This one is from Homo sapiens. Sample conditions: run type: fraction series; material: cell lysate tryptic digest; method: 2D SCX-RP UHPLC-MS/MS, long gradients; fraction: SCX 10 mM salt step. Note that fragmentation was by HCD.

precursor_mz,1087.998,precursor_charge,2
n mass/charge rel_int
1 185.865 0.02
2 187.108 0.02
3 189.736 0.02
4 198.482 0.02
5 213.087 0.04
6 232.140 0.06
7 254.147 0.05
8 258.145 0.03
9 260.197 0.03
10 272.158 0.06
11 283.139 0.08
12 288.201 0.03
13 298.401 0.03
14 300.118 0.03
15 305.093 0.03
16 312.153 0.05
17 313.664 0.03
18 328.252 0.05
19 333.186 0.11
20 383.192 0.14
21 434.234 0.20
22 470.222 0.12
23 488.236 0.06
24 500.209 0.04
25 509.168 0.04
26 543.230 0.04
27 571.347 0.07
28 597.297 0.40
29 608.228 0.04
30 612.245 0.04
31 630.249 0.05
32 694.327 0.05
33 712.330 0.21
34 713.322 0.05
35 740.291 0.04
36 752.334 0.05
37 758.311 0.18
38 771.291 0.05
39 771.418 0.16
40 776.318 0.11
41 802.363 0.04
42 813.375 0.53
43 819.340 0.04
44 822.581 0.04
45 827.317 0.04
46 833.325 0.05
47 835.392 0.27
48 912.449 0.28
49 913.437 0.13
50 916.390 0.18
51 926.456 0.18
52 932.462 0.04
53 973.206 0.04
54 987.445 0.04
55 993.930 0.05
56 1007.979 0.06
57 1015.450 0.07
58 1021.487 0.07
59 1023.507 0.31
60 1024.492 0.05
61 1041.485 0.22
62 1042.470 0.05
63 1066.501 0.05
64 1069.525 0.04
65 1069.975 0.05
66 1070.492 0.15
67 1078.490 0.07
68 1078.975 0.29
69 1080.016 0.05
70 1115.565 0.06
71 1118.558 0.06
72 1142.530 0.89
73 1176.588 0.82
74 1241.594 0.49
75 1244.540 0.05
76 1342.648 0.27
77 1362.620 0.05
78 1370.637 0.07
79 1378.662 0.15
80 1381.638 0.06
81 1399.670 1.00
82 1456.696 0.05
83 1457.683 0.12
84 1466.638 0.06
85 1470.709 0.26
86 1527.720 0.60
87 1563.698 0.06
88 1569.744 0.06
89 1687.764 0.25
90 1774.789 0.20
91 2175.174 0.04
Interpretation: GLTESC[Carbamidomethyl]GAGTVTEVTDYTTGR, very high, 99%
Elemental formula: C88H143N25O37S
Monoisotopic mass: 2173.9797 Da
Source protein: Long-chain-fatty-acid--CoA ligase 4 (ACSL4, O60488)
Protein's organism: Homo sapiens
Observed mass: 2173.981 Da
Peak identities:
232.140 → y2
254.147 → b3-H2O
258.145 → internal-GTV
272.158 → b3
305.093 → internal-SC[Carbamidomethyl]G
333.186 → y3
383.192 → b4-H2O
434.234 → y4
470.222 → b5-H2O
488.236 → b5
597.297 → y5
630.249 → b6-H2O
694.327 → y6-H2O
712.330 → y6
758.311 → b8-H2O
776.318 → b8
813.375 → y7
835.392 → y16-H2O++
912.449 → y8
916.390 → b10-H2O
993.930 → y19-H2O++
1015.450 → b11-H2O
1041.485 → y9
1078.975 → precursor-H2O++
1142.530 → y10
1241.594 → y11
1342.648 → y12
1362.620 → b14
1381.638 → y13-H2O
1399.670 → y13
1470.709 → y14
1527.720 → y15
1687.764 → y16
1774.789 → y17